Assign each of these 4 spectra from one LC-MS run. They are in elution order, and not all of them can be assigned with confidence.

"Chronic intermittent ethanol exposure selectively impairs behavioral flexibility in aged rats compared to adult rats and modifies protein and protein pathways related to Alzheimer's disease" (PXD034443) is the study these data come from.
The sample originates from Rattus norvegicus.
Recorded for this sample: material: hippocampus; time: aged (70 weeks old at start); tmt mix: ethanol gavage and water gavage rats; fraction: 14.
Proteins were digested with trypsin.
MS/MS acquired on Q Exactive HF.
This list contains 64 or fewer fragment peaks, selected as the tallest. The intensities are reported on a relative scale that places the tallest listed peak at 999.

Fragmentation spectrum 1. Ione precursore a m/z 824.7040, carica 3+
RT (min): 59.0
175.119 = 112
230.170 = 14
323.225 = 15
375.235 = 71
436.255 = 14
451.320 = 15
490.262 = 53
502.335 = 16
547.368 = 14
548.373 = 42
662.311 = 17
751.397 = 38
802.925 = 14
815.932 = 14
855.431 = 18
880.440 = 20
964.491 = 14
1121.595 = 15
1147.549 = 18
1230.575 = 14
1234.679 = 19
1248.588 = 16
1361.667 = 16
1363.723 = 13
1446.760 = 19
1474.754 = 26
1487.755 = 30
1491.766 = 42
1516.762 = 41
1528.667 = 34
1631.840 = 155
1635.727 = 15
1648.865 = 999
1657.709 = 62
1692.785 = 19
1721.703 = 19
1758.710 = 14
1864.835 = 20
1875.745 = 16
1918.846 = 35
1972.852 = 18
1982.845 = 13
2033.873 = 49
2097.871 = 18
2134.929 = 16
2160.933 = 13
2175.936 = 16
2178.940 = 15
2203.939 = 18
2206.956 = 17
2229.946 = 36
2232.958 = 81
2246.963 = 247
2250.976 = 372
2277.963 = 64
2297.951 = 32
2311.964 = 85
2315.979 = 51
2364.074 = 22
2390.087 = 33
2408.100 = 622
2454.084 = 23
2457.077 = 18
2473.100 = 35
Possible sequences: {"(+304.21)-MTVDESGQLVSC(+57.02)SM(+15.99)DDTVR, carrying a sodium ion in place of a proton (+21.982 Da) at an undetermined site": 0.40}
Ion assignments: y1 = 175.119, y3 = 375.235, b1 = 436.255, y4 = 490.262, b4 = 751.397, y15-64 = 1657.709, y15 = 1721.703, b15-64 = 1918.846, y18-64 = 1972.852, b15 = 1982.845, b16-64 = 2033.873, b16 = 2097.871, b17-64 = 2134.929

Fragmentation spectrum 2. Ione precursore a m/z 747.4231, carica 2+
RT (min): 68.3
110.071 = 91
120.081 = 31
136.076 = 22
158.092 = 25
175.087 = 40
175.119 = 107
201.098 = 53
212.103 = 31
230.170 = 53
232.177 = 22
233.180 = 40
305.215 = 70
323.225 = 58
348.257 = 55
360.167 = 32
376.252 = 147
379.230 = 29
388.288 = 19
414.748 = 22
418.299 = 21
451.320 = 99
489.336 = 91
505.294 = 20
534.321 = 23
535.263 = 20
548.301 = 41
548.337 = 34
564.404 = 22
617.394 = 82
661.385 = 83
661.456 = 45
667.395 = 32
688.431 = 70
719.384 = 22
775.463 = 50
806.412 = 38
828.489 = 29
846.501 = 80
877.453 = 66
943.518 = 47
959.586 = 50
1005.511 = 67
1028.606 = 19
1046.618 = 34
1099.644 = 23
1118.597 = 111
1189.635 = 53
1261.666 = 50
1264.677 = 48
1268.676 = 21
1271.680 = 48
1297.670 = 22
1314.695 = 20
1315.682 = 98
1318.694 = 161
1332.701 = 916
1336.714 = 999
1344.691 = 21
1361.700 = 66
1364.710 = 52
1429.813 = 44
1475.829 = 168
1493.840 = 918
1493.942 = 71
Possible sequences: {"(+304.21)-ALQASALSAW(+15.99)R": 0.75}
Ion assignments: y1-17 = 158.092, y1 = 175.119, intact tag = 305.215, a1 = 348.257, y2-17 = 360.167, b1 = 376.252, b2 = 489.336, y4 = 535.263, b3 = 617.394, b4 = 688.431, y6 = 719.384, b5 = 775.463, y7 = 806.412, b6-18 = 828.489, b6 = 846.501, y8 = 877.453, b7 = 959.586, y9 = 1005.511, b8-18 = 1028.606, b8 = 1046.618, b9-18 = 1099.644, y10 = 1118.597, precursor = 1493.840

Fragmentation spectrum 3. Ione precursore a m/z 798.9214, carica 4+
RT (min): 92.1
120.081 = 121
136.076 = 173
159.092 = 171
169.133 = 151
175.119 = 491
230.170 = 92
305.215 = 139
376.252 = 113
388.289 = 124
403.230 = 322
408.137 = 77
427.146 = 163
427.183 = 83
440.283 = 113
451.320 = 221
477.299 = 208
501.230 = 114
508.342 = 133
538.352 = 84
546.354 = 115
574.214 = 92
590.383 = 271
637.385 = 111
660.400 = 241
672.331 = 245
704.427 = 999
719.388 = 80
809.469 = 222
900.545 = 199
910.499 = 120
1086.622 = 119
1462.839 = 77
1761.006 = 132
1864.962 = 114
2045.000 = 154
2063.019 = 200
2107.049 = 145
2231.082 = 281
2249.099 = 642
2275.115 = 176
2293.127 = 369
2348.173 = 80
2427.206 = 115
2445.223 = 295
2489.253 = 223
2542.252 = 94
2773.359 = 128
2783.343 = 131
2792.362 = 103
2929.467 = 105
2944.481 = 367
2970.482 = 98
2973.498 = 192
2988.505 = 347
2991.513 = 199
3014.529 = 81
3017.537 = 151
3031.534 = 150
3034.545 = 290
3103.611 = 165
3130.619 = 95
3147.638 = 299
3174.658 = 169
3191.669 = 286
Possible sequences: {"(+304.21)-ATLNPVWNETFVFNLK(+304.21)PGDVER plus a calcium ion in place of two protons (+37.947 Da), site not determined": 0.40}
Ion assignments: imm(F) = 120.081, imm(W) = 159.092, y1 = 175.119, intact tag = 305.215, b1 = 376.252, y3 = 403.230, b2 = 477.299, y4-17 = 501.230, b3 = 590.383, y6 = 672.331, b4 = 704.427, b6 = 900.545, b7 = 1086.622, y15 = 2107.049, y16-18 = 2275.115, y16 = 2293.127, y18 = 2489.253

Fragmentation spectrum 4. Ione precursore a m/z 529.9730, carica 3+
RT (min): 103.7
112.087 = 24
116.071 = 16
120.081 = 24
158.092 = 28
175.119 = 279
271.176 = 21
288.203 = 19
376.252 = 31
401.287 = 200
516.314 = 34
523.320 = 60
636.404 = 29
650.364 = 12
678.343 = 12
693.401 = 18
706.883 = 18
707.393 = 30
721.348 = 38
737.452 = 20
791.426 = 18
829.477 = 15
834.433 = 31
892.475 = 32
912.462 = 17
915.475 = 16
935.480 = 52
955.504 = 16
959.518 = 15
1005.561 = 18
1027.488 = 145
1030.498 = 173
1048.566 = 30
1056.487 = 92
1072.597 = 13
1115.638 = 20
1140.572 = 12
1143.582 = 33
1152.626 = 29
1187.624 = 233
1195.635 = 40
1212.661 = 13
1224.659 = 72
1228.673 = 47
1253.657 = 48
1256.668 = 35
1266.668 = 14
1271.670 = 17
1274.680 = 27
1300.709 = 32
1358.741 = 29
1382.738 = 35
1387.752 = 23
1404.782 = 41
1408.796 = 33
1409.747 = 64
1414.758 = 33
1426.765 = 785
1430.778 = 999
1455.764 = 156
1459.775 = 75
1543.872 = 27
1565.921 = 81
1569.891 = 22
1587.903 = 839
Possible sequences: {"(+304.21)-AFLTLAEDILR + a sodium ion in place of a proton (+21.982 Da) (site open)": 0.90}
Ion assignments: imm(R-17) = 112.087, imm(F) = 120.081, y1-17 = 158.092, y1 = 175.119, y2-17 = 271.176, y2 = 288.203, b1 = 376.252, y3 = 401.287, y4 = 516.314, b2 = 523.320, b3 = 636.404, y6-17 = 721.348, b4 = 737.452, y7-17 = 834.433, y8-17 = 935.480, y9-17 = 1048.566, b7 = 1072.597, b8 = 1187.624, y10-17 = 1195.635, y10 = 1212.661, b9 = 1300.709, precursor = 1587.903